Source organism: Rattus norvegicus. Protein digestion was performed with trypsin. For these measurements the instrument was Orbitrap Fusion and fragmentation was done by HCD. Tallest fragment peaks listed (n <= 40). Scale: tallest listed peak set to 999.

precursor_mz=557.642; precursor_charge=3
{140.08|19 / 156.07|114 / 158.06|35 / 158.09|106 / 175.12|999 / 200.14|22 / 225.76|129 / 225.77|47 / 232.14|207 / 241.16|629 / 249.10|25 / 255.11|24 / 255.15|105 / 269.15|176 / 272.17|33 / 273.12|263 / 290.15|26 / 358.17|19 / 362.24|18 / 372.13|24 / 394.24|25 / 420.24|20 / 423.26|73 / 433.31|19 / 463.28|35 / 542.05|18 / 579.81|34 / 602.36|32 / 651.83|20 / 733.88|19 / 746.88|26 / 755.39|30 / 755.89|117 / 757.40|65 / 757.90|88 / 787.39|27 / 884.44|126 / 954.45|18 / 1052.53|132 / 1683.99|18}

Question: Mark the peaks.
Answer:
m/z 158.09: y1-NH3
m/z 175.12: y1
m/z 255.15: y2-NH3
m/z 272.17: y2
m/z 362.24: b1
m/z 372.13: PGGC[+57.0215] internal
m/z 394.24: b5++
m/z 463.28: b2
m/z 579.81: b9++
m/z 602.36: b3-NH3
m/z 787.39: y7
m/z 884.44: y8
m/z 1052.53: y10

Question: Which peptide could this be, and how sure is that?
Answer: [+304.2071]-GTRPAPGGC[+57.0215]IQPR, 0.99

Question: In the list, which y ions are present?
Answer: y1, y2, y7, y8 and y10.

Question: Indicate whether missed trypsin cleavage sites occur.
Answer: Zero missed sites.

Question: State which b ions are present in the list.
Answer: b1, b2, b5 and b9.

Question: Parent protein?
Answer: Calcium/calmodulin-dependent protein kinase kinase 2 (Camkk2, O88831), residues 214 to 226.